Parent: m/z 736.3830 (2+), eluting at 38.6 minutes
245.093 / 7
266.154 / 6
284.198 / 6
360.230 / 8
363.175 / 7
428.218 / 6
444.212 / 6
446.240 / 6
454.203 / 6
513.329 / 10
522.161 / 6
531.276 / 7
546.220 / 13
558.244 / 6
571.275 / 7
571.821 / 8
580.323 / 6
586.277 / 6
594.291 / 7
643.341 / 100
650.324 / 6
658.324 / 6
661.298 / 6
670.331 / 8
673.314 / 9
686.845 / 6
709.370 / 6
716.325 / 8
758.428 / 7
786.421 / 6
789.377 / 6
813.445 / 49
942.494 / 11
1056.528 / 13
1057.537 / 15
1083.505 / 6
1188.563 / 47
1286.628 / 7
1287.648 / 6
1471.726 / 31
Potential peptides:
- AIVMDQ[Deamidated]GLPLEER, probability 85%
- AIVMDQGLPLEER via the M+1 peak, probability 5%
Molecular formula: C63H106N16O22S | Share of listed intensity explained: 50% | Organism: Brucella abortus | Observed mass: 1470.751 Da
Marked peaks, assuming the first: y5 = 643.341, y7 = 813.445, y8 = 942.494, y9 = 1057.537, y10 = 1188.563, y11 = 1287.648, b3 = 284.198, b7 = 716.325, y10-17^2+ = 586.277

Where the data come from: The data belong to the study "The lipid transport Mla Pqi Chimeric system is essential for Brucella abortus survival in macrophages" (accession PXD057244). Source organism: Brucella abortus. Experimental condition: material: cell lysate; extract: Strep-tag affinity pull-down of MpcA (MagStrep XT beads). Peptides were generated by digestion with trypsin. The mass spectrometer used for acquisition was timsTOF Pro.